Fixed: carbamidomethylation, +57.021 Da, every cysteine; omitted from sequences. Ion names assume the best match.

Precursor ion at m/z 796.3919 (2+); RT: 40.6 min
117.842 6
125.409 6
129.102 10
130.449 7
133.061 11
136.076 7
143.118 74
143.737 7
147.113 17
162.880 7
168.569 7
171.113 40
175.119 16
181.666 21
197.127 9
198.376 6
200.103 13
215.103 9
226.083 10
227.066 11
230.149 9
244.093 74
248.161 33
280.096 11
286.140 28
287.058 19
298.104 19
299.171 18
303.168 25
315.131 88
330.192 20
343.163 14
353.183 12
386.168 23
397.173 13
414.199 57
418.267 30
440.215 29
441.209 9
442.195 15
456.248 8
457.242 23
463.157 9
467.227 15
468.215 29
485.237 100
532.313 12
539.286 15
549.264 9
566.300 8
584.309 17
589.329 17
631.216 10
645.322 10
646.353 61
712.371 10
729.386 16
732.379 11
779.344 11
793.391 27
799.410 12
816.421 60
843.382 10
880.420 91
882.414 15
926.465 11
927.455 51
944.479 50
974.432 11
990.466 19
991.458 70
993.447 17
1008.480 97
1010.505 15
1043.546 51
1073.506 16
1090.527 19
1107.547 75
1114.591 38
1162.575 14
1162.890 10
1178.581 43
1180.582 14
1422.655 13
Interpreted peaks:
mz,ion
147.113,y1 +K
248.161,y2 +T
418.267,y4 +GL
532.313,y5 +N
589.329,y6 +G
646.353,y7 +G
793.391,y8 +M[Oxidation]
880.420,y9 +S
1008.480,y10 +Q
1107.547,y11 +V
1178.581,y12 +A
171.113,b2 +AV
286.140,b3 +D
414.199,b4 +Q
485.237,b5 +A
584.309,b6 +V
712.371,b7 +Q
129.102,y1-H2O
230.149,y2-H2O
729.386,y8-CH4SO
816.421,y9-CH4SO
944.479,y10-CH4SO
990.466,y10-H2O
991.458,y10-NH3
1043.546,y11-CH4SO
1090.527,y11-NH3
1114.591,y12-CH4SO
645.322,y13-NH3^2
397.173,b4-NH3
467.227,b5-H2O
468.215,b5-NH3
566.300,b6-H2O
143.118,a2
457.242,a5
200.103,internal-QA
215.103,internal-VD
244.093,internal-DQ
299.171,internal-QAV
315.131,internal-DQA
343.163,internal-VDQ
Ranking: {"AVDQAVQSM[Oxidation]GGNGLTK": "confident"}
Modifications: oxidation on M9
Chemical formula: C64H110N20O25S
Calculated monoisotopic mass: 1590.7672 Da
Explained intensity: 71%
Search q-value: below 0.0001
Source protein: Acyl-CoA dehydrogenase FadE12 (fadE12, P9WQG3)
Location: 334-349
Taxon: Mycobacterium tuberculosis
Precursor neutral mass: 1590.769 Da
Order not fixed by the main ion series: A1-V2, G13-L14

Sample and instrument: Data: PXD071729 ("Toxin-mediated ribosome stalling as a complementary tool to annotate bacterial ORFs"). Species of origin: Mycobacterium tuberculosis H37Rv. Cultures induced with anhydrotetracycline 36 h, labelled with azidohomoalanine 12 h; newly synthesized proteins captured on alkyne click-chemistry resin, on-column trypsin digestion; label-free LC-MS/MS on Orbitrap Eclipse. The proteins underwent trypsin digestion. Which instrument? Orbitrap Eclipse.